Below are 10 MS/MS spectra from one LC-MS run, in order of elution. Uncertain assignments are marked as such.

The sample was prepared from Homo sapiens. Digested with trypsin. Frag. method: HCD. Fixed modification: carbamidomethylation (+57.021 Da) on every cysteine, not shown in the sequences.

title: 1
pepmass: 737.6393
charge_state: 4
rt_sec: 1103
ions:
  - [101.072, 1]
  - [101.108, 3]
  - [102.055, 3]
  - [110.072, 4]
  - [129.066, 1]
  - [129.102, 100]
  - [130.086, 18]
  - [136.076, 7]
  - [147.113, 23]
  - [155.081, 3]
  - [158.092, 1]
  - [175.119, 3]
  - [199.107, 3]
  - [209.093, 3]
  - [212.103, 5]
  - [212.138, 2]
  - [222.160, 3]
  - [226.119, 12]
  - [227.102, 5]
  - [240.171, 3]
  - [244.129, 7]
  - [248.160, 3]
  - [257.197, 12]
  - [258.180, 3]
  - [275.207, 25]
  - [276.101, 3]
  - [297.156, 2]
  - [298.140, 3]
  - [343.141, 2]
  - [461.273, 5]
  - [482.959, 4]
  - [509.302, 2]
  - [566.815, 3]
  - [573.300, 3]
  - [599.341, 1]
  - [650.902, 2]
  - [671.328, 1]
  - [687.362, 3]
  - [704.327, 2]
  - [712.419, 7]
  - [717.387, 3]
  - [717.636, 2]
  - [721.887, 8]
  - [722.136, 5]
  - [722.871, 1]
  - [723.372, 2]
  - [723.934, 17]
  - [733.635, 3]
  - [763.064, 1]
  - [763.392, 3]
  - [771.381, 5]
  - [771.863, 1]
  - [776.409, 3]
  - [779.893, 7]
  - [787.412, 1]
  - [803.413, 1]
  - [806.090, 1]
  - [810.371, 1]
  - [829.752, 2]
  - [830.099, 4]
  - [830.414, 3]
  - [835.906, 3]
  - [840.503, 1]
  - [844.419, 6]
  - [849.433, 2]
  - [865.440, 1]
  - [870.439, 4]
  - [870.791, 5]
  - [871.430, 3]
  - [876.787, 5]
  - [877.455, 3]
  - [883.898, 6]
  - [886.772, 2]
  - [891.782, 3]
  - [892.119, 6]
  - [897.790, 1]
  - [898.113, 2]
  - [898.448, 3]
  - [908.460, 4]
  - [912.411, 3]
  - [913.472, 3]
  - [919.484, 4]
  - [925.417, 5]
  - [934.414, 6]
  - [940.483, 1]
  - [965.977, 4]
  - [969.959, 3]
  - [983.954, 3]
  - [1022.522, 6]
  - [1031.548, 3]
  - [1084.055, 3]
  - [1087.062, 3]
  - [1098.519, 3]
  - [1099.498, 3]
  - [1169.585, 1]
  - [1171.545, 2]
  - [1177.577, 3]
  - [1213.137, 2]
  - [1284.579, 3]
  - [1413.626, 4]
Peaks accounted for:
101.07 imm(Q)
101.11 a1
102.06 imm(E)
129.10 b2²⁺
130.09 b3³⁺
147.11 y1
240.17 b2-NH3
244.13 internal DK
257.20 b2
258.18 y2-NH3
275.21 y2
276.10 internal QM(ox)
461.27 y4
509.30 b8²⁺
566.82 b9²⁺
573.30 y10²⁺
687.36 y12²⁺
712.42 b6-CH4SO
722.87 y13²⁺
723.37 y13²⁺ M+1
763.06 b19³⁺
763.39 b19³⁺ M+1
771.38 y14-NH3²⁺
776.41 b6
779.89 y14²⁺
829.75 b21³⁺
835.91 y15-NH3²⁺
844.42 y15²⁺
891.78 b23³⁺
892.12 b23³⁺ M+1
897.79 y23³⁺
908.46 y16²⁺
940.48 y24³⁺
965.98 y17²⁺
1022.52 y18²⁺
Assignment: KKMQM(ox)LKLDKENALDRAEQAEADKK (toss-up, 55%); alternatively KKM(ox)QMLKLDKENALDRAEQAEADKK (long shot, 20%); alternatively KKM(ox)QMLKLDKENAIDRAEQAEADKK (long shot, 20%)
Measured neutral mass: 2946.528 Da

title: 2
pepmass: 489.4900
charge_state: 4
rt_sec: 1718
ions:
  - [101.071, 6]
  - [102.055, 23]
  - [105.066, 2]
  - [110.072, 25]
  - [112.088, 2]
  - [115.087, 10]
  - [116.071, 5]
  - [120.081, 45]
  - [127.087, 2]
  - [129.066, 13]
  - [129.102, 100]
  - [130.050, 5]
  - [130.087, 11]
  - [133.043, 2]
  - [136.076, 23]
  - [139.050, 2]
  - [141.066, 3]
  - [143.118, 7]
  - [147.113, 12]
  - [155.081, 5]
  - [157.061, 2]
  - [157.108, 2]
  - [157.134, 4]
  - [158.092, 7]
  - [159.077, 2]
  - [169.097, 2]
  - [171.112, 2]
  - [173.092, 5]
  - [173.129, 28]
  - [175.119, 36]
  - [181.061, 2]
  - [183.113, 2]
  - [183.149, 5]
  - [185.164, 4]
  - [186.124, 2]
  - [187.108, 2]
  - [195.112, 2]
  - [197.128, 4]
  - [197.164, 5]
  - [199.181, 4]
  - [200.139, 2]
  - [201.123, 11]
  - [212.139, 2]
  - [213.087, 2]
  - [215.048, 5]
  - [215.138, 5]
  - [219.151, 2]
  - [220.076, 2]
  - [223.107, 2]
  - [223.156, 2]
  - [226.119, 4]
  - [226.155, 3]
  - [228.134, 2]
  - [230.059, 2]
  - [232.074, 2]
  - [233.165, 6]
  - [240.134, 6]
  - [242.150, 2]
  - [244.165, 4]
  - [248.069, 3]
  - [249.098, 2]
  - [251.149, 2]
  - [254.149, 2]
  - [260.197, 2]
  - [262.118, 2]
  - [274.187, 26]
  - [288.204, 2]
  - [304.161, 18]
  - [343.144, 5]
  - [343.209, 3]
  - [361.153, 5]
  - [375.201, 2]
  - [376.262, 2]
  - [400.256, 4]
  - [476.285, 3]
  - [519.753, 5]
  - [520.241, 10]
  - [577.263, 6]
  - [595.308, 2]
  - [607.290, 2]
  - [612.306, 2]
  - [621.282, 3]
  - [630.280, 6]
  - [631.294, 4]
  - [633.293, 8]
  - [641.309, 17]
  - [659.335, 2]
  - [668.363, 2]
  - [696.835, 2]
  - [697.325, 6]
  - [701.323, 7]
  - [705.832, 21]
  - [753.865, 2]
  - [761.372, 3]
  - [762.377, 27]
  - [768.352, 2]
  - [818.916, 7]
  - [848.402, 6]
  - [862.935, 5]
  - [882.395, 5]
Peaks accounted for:
102.06 imm(E)
112.09 imm(R-NH3)
120.08 imm(F)
133.04 imm(C(cam))
157.11 y1-H2O
158.09 y1-NH3
175.12 y1
232.07 b2
304.16 y2
343.14 internal CSL-H2O
361.15 internal CSL
519.75 y8²⁺
520.24 y4
577.26 y9²⁺
621.28 y5
641.31 y10²⁺
696.84 y11-H2O²⁺
697.33 y11-NH3²⁺
705.83 y11²⁺
753.87 y12-NH3²⁺
762.38 y12²⁺
768.35 y6
818.92 y13²⁺
882.40 y7
Assignment: ACSLLEKDRNFTSEER (near certain, 99%)
Chemical formula: C80H131N25O30S; Matched intensity: 35%; Species: Homo sapiens; Measured neutral mass: 1953.931 Da; Order not shown by the fragments: A1-C2, S13-E14

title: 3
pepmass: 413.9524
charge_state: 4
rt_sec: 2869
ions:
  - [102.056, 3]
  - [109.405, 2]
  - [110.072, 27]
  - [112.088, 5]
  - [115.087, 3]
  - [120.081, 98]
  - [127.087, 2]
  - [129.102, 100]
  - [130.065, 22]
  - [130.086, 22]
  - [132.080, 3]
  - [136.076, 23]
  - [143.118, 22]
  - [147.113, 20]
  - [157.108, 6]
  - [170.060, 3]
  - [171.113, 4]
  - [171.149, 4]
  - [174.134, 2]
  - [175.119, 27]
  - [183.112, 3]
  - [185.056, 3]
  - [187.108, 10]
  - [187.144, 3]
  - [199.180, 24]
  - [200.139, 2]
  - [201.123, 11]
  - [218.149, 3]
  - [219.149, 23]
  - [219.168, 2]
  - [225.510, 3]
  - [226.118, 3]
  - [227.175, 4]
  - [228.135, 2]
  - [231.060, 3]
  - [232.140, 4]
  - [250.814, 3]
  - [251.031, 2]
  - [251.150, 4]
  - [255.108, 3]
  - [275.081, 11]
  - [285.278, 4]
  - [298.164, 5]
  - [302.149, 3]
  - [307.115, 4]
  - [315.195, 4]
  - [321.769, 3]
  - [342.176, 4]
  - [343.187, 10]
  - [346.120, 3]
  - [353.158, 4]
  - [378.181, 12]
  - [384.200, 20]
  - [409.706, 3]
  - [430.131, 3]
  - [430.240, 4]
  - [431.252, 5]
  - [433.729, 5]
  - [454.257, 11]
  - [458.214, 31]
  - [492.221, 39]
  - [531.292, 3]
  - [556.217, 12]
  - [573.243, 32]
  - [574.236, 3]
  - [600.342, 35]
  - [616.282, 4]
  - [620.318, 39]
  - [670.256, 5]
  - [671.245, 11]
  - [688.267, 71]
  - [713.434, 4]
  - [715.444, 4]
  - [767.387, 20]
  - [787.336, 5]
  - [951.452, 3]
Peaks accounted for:
112.09 imm(R-NH3)
120.08 imm(F)
129.10 y1-H2O
130.09 y1-NH3
147.11 y1
200.14 y2-H2O
201.12 y2-NH3
218.15 y2
231.06 internal DD
275.08 internal NC
302.15 y5-NH3²⁺
315.20 a2
343.19 b2
346.12 internal NCA
378.18 y3
384.20 y6²⁺
433.73 y7²⁺
458.21 b3
492.22 y4
556.22 b4-NH3
573.24 b4
620.32 y5
670.26 b5-H2O
671.25 b5-NH3
688.27 b5
767.39 y6
787.34 b6
Assignment: RWDDDVVFKNCAK (near certain, 99%)
Chemical formula: C72H109N21O22S; Matched intensity: 63%; Species: Homo sapiens; Measured neutral mass: 1651.780 Da; Order not shown by the fragments: R1-W2

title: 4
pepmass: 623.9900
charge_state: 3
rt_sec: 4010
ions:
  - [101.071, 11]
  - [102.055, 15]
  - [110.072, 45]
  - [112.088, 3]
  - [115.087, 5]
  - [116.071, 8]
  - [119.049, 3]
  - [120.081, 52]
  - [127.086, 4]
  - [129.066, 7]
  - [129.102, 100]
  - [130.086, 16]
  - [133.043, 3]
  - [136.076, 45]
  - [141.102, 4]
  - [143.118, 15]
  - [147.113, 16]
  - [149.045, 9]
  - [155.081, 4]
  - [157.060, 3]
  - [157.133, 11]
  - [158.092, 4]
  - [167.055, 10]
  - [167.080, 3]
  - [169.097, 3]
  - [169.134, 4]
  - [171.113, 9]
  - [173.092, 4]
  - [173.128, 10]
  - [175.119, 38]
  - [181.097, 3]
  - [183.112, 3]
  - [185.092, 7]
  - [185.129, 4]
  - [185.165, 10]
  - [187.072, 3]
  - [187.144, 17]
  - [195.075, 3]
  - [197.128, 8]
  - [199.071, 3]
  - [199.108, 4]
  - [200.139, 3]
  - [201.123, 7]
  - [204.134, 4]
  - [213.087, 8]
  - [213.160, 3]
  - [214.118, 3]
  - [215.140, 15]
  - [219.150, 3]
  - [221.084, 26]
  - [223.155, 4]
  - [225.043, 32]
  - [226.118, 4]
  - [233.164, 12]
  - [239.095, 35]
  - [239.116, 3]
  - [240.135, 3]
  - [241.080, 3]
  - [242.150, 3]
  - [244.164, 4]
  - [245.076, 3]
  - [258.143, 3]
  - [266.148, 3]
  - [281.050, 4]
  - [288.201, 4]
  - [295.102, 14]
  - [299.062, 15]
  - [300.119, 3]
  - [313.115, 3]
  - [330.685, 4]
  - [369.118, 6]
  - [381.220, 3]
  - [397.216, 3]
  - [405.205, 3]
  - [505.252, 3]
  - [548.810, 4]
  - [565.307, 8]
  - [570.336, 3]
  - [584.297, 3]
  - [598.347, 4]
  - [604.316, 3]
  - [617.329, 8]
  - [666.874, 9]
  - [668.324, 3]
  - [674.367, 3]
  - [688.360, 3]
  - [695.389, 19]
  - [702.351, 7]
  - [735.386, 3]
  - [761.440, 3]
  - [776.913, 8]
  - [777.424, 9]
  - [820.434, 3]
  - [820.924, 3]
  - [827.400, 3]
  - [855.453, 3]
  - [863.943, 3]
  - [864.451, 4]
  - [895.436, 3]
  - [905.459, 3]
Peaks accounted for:
101.07 imm(Q)
102.06 imm(E)
110.07 imm(H)
112.09 imm(R-NH3)
116.07 a1
136.08 imm(Y)
158.09 y1-NH3
175.12 y1
213.09 b2-H2O
242.15 internal ALG
300.12 b3-H2O
548.81 y10²⁺
570.34 y6
598.35 y11²⁺
666.87 y12²⁺
695.39 y13²⁺
776.91 y14²⁺
820.43 y15²⁺
855.45 y16-NH3²⁺
863.94 y16²⁺
864.45 y16²⁺ M+1
Assignment: (ac)-TSSYGHVLERQPALGGR (near certain, 99%)
Chemical formula: C80H128N26O26; Matched intensity: 27%; Species: Homo sapiens; Measured neutral mass: 1868.948 Da; Order not shown by the fragments: L8-Q11, P12-G16

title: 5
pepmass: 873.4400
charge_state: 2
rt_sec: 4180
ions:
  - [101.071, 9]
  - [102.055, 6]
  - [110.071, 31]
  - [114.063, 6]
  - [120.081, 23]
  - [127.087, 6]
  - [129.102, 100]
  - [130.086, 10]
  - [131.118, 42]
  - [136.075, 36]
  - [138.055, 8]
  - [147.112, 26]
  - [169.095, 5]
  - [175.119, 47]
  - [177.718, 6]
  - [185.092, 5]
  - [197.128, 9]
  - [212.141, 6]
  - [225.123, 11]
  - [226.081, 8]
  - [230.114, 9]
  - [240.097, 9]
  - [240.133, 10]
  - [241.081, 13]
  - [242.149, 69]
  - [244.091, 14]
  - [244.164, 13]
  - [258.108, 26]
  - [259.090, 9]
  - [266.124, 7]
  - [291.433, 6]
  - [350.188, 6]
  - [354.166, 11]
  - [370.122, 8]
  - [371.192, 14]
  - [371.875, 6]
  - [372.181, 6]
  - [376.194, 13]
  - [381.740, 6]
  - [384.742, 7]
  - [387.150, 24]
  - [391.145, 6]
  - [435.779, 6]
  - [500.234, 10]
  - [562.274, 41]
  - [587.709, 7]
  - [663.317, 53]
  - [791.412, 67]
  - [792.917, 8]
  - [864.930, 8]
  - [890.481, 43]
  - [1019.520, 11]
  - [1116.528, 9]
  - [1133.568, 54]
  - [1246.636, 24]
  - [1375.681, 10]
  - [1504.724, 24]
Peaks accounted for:
101.07 imm(Q)
102.06 imm(E)
175.12 y1
225.12 b2-NH3
226.08 internal NE-H2O
230.11 internal QE-CO
240.10 internal QE-H2O
241.08 internal EE-H2O
242.15 b2
244.09 internal NE
258.11 internal QE
259.09 internal EE
354.17 b3-NH3
371.19 b3
376.19 y3
387.15 internal QEE
500.23 b4
562.27 y4
663.32 y5
791.41 y6
864.93 precursor-NH3²⁺
890.48 y7
1019.52 y8
1116.53 y9-NH3
1133.57 y9
1246.64 y10
1375.68 y11
1504.72 y12
Assignment: LQEEINEVKTWSNR (very likely, 90%)
Chemical formula: C75H120N22O26; Matched intensity: 61%; Species: Homo sapiens; Measured neutral mass: 1744.865 Da; Order not shown by the fragments: L1-Q2, S12-N13

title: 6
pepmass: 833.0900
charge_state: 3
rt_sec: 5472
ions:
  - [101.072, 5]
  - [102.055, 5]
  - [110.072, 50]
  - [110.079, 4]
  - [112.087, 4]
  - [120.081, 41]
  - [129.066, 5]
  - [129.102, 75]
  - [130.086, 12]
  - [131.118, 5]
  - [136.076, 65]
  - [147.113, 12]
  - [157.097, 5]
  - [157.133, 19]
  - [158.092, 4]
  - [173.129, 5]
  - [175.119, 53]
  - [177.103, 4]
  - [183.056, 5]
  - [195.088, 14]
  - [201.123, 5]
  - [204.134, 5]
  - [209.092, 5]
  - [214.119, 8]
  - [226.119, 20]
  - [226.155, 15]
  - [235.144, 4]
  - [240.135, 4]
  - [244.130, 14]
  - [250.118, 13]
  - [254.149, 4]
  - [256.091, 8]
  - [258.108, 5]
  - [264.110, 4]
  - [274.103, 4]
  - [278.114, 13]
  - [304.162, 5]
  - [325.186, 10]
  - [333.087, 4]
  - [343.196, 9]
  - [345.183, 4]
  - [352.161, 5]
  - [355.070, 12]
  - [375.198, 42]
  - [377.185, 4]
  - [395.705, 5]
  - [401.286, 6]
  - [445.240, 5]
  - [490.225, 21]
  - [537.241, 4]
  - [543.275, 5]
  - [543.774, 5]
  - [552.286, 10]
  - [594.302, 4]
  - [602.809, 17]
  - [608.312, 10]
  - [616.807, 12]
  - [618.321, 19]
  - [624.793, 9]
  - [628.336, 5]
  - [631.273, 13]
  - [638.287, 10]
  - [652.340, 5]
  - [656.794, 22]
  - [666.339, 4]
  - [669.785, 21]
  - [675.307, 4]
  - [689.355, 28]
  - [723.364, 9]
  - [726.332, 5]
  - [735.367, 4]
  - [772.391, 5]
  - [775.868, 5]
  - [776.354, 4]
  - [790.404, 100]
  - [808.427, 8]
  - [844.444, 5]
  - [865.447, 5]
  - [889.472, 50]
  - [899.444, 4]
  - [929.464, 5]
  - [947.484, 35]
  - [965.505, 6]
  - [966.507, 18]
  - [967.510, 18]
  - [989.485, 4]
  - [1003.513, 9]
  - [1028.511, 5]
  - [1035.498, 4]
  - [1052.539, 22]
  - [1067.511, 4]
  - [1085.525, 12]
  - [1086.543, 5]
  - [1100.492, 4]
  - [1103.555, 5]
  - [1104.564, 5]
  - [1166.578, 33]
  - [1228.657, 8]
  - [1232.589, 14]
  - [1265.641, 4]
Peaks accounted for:
101.07 internal AG-CO
102.06 imm(E)
110.07 imm(H)
112.09 imm(R-NH3)
120.08 imm(F)
129.07 internal AG
136.08 imm(Y)
158.09 y1-NH3
173.13 internal SL-CO
175.12 y1
195.09 internal GH
201.12 internal SL
214.12 internal VN
226.12 b2-H2O
244.13 b2
250.12 internal NY-CO
278.11 internal NY
304.16 y2
325.19 b3-H2O
343.20 b3
345.18 y6²⁺
375.20 y3
395.71 y7²⁺
445.24 y8²⁺
490.23 y4
543.28 b11²⁺
543.77 b11²⁺ M+1
608.31 b6
616.81 b12²⁺
618.32 y5
666.34 b13²⁺
689.36 y6
723.36 b14²⁺
735.37 y13²⁺
772.39 y7-H2O
790.40 y7
808.43 b8
865.45 b9
889.47 y8
1028.51 b10
1035.50 y9-NH3
1052.54 y9
1067.51 b11-H2O
1085.53 b11
1166.58 y10
1232.59 b12
1265.64 y11
Assignment: DKVAGHSLGYGFVNYVTAKDAER (near certain, 99%)
Chemical formula: C111H169N31O35; Matched intensity: 61%; Species: Homo sapiens; Measured neutral mass: 2496.248 Da; Order not shown by the fragments: D1-K2, A4-H6, S7-L8

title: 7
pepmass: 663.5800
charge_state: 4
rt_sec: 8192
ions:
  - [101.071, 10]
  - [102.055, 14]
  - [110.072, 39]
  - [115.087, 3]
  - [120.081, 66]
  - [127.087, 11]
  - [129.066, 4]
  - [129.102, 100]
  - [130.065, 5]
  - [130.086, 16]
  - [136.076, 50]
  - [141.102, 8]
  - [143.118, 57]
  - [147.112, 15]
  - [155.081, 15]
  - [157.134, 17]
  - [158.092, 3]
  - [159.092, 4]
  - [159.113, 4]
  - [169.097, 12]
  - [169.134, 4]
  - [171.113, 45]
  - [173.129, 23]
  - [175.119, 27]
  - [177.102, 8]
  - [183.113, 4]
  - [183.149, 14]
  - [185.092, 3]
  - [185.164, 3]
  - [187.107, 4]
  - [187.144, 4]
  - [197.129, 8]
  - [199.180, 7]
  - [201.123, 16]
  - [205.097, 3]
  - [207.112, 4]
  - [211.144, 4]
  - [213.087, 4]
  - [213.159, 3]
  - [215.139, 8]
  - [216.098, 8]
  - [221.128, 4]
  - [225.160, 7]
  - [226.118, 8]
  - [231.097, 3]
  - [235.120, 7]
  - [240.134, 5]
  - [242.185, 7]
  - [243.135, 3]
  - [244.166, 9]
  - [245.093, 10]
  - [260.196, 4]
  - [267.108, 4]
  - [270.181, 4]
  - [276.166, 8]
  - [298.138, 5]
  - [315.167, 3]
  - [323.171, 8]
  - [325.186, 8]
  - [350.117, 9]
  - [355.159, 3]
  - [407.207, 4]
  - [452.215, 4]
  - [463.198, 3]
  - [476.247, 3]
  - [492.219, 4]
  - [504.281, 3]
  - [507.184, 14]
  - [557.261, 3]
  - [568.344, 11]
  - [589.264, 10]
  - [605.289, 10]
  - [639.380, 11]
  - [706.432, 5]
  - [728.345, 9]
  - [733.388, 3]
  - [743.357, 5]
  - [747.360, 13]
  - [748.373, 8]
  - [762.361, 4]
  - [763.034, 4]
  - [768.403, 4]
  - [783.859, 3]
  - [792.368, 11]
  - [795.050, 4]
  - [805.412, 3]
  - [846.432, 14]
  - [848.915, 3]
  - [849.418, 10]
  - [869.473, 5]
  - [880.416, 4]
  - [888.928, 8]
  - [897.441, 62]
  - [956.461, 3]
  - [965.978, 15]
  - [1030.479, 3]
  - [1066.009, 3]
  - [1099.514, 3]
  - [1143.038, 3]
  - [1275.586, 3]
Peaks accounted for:
101.07 imm(Q)
102.06 imm(E)
110.07 imm(H)
120.08 imm(F)
127.09 internal PG-CO
136.08 imm(Y)
141.10 internal PA-CO
143.12 a2
155.08 internal PG
158.09 y1-NH3
159.09 imm(W)
169.10 internal PA
169.13 internal VP-CO
171.11 b2
175.12 y1
183.15 internal PL-CO
197.13 internal VP
211.14 internal PL
226.12 internal GPA
235.12 internal HP
242.19 a3
267.11 internal EH
270.18 b3
298.14 internal PAE
323.17 internal PGPA
355.16 internal GPAE
452.22 internal PGPAE
728.35 y10²⁺
743.36 y17³⁺
762.36 y18³⁺
783.86 y11-NH3²⁺
792.37 y11²⁺
848.92 y12²⁺
888.93 y13-NH3²⁺
897.44 y13²⁺
965.98 y14²⁺
1030.48 y15²⁺
1066.01 y16²⁺
1143.04 y18²⁺
1275.59 y9-NH3
Assignment: AVVPGPAEHPLQYNYTFWYSRR (very likely, 90%)
Chemical formula: C125H175N33O32; Matched intensity: 54%; Species: Homo sapiens; Measured neutral mass: 2650.291 Da; Order not shown by the fragments: A1-V2, Y13-R21

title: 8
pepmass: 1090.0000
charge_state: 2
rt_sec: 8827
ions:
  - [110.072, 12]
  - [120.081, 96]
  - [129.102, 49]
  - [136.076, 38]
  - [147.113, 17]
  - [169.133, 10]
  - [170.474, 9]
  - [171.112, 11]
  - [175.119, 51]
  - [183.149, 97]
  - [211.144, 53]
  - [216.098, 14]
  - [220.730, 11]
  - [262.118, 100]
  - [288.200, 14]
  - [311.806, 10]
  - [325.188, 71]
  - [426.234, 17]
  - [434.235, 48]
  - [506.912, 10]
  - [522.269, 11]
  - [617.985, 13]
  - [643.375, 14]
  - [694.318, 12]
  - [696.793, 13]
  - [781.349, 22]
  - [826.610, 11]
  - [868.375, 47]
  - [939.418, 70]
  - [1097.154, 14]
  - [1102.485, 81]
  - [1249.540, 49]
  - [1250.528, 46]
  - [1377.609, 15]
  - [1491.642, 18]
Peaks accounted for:
120.08 imm(F)
136.08 imm(Y)
175.12 y1
183.15 internal PL-CO
211.14 internal PL
216.10 internal NT
262.12 b2
325.19 internal NPL
426.23 internal PLNT
434.24 y4
694.32 y6
781.35 y7
868.38 y8
939.42 y9
1102.49 y10
1249.54 y11
1377.61 y12
1491.64 y13
Assignment: FNPLNTNQFYASSMEGTTR at M+1 (very likely, 85%); alternatively other (long shot, 15%)
Chemical formula: C94H140N26O32S; Matched intensity: 77%; Species: Homo sapiens; Measured neutral mass: 2177.985 Da (M+1 peak); Order not shown by the fragments: F1-N2, P3-T6, M14-E15, G16-T18

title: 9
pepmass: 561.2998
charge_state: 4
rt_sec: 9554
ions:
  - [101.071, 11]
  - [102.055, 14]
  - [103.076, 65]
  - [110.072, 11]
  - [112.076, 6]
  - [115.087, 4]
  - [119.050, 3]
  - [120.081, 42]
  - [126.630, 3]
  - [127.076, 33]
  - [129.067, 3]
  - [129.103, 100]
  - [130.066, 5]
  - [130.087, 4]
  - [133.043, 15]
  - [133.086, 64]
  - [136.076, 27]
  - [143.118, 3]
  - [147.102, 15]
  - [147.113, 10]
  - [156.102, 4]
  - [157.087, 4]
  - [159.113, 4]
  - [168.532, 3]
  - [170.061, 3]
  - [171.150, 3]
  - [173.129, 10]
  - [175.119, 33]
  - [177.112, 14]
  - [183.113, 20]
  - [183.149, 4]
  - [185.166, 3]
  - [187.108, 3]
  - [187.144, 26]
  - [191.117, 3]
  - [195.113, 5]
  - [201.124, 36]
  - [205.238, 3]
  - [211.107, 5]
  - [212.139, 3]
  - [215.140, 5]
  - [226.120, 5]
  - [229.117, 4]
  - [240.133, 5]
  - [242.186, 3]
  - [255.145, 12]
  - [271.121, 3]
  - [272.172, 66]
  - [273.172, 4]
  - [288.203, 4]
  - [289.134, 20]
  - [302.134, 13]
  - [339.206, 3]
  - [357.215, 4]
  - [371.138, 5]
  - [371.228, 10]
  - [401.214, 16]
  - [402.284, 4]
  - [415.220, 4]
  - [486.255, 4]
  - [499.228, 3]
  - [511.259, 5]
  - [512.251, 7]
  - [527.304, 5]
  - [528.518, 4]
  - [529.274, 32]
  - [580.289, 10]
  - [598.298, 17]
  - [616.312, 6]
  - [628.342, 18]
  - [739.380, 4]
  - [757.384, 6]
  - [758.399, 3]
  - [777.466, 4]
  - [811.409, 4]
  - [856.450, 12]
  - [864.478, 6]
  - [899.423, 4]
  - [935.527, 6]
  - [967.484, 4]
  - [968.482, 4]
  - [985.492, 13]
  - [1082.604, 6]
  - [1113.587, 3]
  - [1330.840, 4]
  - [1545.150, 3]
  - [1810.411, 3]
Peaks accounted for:
101.07 imm(Q)
102.06 a1
133.04 imm(C(cam))
175.12 y1
201.12 a2
211.11 b2-H2O
229.12 b2
255.15 y2-NH3
272.17 y2
302.13 internal VSD
357.22 internal KEV
371.14 b3-H2O
371.23 internal LKE
401.21 y3
415.22 internal SDVL
486.26 internal KEVE
499.23 b4-H2O
511.26 y4-H2O
512.25 y4-NH3
529.27 y4
598.30 b5-H2O
616.31 b5
628.34 y5
739.38 y6-H2O
757.38 y6
856.45 y7
899.42 b8-H2O
967.48 y8-H2O
968.48 y8-H2O M+1
985.49 y8
1113.59 y9
Assignment: EVCKVVSDVLKEVEVQEPR (near certain, 99%)
Chemical formula: C96H164N26O33S; Matched intensity: 38%; Measured neutral mass: 2241.170 Da; Order not shown by the fragments: E1-V2, C3-V5, V6-L10

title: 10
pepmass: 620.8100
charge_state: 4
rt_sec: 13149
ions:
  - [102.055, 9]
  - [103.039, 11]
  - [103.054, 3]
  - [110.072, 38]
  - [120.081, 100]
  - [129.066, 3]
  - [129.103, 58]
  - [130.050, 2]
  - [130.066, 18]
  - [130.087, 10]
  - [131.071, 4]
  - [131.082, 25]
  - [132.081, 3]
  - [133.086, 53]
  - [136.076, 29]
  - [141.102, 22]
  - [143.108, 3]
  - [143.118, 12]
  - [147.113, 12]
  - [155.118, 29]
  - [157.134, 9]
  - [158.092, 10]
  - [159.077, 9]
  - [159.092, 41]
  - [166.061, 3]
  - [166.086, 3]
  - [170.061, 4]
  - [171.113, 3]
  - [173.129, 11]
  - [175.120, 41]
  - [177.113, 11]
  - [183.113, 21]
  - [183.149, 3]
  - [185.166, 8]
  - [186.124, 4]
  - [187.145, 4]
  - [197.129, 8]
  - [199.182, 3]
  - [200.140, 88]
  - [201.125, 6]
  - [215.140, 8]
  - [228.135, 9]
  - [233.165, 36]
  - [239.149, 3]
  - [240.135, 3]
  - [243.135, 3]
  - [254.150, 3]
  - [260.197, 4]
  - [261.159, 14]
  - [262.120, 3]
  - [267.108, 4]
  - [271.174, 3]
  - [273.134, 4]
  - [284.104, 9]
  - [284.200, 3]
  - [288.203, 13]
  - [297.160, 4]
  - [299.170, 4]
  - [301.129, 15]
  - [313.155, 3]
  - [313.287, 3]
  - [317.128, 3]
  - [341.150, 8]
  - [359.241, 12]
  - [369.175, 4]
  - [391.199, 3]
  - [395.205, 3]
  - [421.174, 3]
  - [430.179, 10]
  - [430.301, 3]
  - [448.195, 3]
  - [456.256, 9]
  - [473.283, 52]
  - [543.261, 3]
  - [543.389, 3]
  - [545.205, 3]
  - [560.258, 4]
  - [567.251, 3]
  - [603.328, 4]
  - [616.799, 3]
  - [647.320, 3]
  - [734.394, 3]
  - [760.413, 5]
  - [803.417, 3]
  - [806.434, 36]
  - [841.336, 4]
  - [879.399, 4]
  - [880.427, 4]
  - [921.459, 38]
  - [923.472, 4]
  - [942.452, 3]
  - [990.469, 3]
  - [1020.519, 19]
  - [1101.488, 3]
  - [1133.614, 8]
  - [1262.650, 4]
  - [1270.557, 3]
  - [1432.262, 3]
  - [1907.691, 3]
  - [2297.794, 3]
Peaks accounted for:
102.06 imm(E)
110.07 imm(H)
120.08 imm(F)
136.08 imm(Y)
158.09 y1-NH3
159.09 imm(W)
175.12 y1
271.17 y2-NH3
288.20 y2
299.17 internal NAL
359.24 y3
395.21 y6-NH3²⁺
456.26 y4-NH3
473.28 y4
603.33 y5-NH3
806.43 y6
921.46 y7
1020.52 y8
1133.61 y9
1262.65 y10
Assignment: (carb)-NLFVYHESGKEIVDWFNALR (very likely, 90%)
Chemical formula: C115H166N30O32; Matched intensity: 40%; Species: Homo sapiens; Measured neutral mass: 2479.211 Da; Order not shown by the fragments: N1-K10, W15-F16